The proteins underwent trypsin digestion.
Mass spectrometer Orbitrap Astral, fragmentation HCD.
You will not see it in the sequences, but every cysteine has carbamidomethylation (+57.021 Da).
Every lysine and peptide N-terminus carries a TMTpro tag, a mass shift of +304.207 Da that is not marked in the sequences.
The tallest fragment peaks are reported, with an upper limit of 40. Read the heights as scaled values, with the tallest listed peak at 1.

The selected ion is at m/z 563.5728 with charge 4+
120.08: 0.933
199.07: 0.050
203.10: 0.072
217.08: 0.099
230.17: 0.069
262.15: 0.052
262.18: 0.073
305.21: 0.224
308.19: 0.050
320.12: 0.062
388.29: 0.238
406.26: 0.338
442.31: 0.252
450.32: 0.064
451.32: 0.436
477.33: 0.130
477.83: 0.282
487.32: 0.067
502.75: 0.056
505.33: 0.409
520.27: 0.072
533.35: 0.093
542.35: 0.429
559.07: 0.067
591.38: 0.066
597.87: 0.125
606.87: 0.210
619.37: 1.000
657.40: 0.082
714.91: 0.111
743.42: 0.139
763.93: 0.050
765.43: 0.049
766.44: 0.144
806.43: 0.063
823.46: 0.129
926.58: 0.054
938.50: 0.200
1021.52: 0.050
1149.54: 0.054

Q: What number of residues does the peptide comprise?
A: Residue count: 12.

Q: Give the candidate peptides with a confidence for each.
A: TVNFGDTEEAKK (99%)

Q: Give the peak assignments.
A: y1 +K at 451.32, y2++ +K at 442.31, y3++ +A at 477.83, y4++ +E at 542.35, y5++ +E at 606.87, y6++ +T at 657.40, y7++ +D at 714.91, y8++ +G at 743.42, b1 +T at 406.26, b2 +V at 505.33, b3 +N at 619.37, b4 +F at 766.44, b5 +G at 823.46, b6 +D at 938.50, y4-H2O++ at 533.35, y5-H2O++ at 597.87, b2-H2O at 487.32, b5-NH3 at 806.43, b7-H2O at 1021.52, a2 at 477.33, a3 at 591.38, parent-H2O++++ at 559.07, internal DT-H2O at 199.07, internal DT at 217.08, internal FGD at 320.12, immonium F at 120.08, intact tag at 305.21